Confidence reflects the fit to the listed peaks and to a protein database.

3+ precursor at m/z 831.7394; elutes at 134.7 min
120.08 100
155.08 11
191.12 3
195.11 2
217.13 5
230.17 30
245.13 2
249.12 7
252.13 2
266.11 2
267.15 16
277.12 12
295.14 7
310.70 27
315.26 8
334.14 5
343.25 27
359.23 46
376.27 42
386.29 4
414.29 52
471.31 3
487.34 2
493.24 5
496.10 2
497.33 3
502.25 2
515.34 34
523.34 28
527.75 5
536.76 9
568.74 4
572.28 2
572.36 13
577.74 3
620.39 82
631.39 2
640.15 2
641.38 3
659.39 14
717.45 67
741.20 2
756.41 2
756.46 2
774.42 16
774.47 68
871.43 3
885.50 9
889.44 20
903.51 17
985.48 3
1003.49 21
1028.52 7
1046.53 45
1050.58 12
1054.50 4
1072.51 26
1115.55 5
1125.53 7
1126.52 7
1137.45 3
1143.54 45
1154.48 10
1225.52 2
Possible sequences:
#1 [+229.1629]-LATGSDDNC[+47.9847]AAFFEGPPFK[+229.1629] (probable, 90%)
Mods: a TMT 6/10/11-plex tag on the N-terminus, trioxidation on C9 and a TMT 6/10/11-plex tag on K19
Precursor error: +1.1 ppm
Taxon: Homo sapiens
Neutral mass: 2492.196 Da
Residues whose order the peaks leave open: A11-F12
Identified fragments: 120.08 imm(F), 155.08 internal GP, 195.11 internal PP, 217.13 internal PF-28, 230.17 whole tag, 245.13 internal PF, 249.12 internal FE-28, 252.13 internal GPP, 267.15 internal FF-28, 277.12 internal FE, 295.14 internal FF, 310.70 y(3)^2, 315.26 a(1), 334.14 internal FEG, 343.25 b(1), 359.23 y(4)^2, 376.27 y(1), 386.29 a(2), 414.29 b(2), 487.34 a(3), 496.10 internal DDNC[+47.9847], 497.33 b(3)-18, 515.34 b(3), 523.34 y(2), 572.36 b(4), 620.39 y(3), 631.39 a(5), 641.38 b(5)-18, 659.39 b(5), 717.45 y(4), 756.41 b(6)-18, 774.42 b(6), 774.47 y(5), 871.43 b(7)-18, 885.50 y(6)-18, 889.44 b(7), 903.51 y(6), 985.48 b(8)-18, 1003.49 b(8), 1050.58 y(7), 1137.45 b(9)-17, 1154.48 b(9), 1225.52 b(10)

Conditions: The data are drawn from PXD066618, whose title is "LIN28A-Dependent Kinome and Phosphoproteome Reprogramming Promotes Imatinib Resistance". Organism(s): Homo sapiens. Experimental condition: material: cells; medium: IMDM with GlutaMAX and 10% fetal bovine serum; extract: pSer/pThr phosphopeptides (Ti4+-IMAC). Digest: trypsin. The fragmentation method was HCD, and the measurements were made on Q Exactive Plus.